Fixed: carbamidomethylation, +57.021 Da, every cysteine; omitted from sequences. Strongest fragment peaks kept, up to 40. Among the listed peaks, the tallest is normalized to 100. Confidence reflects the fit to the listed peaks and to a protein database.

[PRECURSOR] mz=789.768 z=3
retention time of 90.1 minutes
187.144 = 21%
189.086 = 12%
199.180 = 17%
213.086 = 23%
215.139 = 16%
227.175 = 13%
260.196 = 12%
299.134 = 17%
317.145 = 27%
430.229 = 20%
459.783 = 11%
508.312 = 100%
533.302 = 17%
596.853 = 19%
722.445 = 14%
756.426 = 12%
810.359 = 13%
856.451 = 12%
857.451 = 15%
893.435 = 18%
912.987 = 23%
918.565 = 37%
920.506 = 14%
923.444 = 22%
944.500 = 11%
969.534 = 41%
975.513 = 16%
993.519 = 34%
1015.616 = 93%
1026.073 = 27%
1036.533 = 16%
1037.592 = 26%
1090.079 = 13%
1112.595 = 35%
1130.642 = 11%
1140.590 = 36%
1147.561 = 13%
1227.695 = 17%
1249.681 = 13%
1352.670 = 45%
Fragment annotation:
- 260.20: y2 +IK
- 187.14: y3^2 +L
- 722.45: y6 +TFT
- 918.57: y8 +PV
- 459.78: y8^2
- 1015.62: y9 +P
- 508.31: y9^2
- 1130.64: y10 +D
- 1227.70: y11 +P
- 856.45: y15^2
- 912.99: y16^2 +L
- 969.53: y17^2 +I
- 1026.07: y18^2 +I
- 189.09: b2 +TS
- 317.15: b3 +Q
- 430.23: b4 +I
- 993.52: b9
- 1140.59: b10 +F
- 1352.67: b12 +PD
- 299.13: b3-18
- 975.51: b9-18
- 1112.60: a10
- 199.18: int. II-28
- 213.09: int. PD
- 215.14: int. TL
- 227.18: int. II
Likeliest peptide: TSQIILDLSFPDPPVTFTLIK and a sodium ion in place of a proton (+21.982 Da), position not fixed by the fragments [fairly high, 90%]
Measured neutral mass: 2366.282 Da

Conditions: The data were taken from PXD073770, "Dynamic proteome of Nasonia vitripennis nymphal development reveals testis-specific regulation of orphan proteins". Species sampled: Nasonia vitripennis. The digestion used trypsin. Which instrument? Q Exactive HF.